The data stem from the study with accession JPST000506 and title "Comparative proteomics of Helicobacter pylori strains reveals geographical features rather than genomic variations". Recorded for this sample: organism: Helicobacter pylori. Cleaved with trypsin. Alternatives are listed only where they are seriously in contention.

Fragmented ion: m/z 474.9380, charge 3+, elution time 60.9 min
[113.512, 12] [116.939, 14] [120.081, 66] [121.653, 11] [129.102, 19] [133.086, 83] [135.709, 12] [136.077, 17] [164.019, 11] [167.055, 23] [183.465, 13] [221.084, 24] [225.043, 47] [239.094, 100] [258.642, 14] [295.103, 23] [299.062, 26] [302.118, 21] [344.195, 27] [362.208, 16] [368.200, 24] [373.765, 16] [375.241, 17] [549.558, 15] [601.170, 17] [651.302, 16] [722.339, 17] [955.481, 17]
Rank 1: FLTLLLADQNFK (0.90)
Mods: none; Chemical formula: C68H107N15O18; Calculated mass: 1421.7919 Da; Precursor mass error: +0.2 ppm; Order not fixed by the main ion series: F1-T3, D8-K12
Interpreted peaks: 120.081 is F immonium | 344.195 is b3-H2O | 129.102 is y1-H2O | 722.339 is y6 | 362.208 is b3 | 651.302 is y5